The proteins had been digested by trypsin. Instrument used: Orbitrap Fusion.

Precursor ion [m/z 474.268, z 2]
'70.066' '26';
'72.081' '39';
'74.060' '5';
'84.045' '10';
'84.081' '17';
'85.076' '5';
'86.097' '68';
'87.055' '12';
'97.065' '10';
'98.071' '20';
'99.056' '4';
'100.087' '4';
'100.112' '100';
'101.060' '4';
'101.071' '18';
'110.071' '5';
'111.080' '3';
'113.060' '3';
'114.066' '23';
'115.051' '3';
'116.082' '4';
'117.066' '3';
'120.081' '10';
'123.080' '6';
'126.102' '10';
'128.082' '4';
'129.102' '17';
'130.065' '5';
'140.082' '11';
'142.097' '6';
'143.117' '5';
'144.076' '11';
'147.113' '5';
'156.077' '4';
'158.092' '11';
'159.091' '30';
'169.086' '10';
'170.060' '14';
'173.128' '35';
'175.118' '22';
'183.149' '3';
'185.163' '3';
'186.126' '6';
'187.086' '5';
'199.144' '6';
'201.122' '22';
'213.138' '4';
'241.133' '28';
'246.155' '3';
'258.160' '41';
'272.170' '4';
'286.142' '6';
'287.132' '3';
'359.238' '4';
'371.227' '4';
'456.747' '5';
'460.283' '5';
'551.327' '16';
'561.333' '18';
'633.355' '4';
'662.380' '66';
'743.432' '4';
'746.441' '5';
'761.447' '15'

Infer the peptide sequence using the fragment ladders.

Precursor neutral mass is 946.521 Da (m/z 474.268, charge state 2+).

Starting from water plus a proton (19.018), the y series reads from the C-terminus:
y1 175.118: +156.100 = R
y2 246.155: +71.037 = A
y3 359.238: +113.083 = L/I
y4 460.283: +101.045 = T
y5 561.333: +101.050 = T
y6 662.380: +101.047 = T
y7 761.447: +99.067 = V
From the last y ion to the whole peptide (MH+): 186.08 = W

The match is the peptide WVTTTIAR. Its calculated mass is 946.524 Da. Telling L from I takes more than these masses.

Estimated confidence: very strong
Fragment assignments: 175.12 y1, 246.16 y2, 359.24 y3, 460.28 y4, 561.33 y5, 662.38 y6, 761.45 y7, 158.09 y1-NH3, 743.43 y7-H2O, 258.16 a2, 72.08 immonium V, 74.06 immonium T, 86.10 immonium L/I, 159.09 immonium W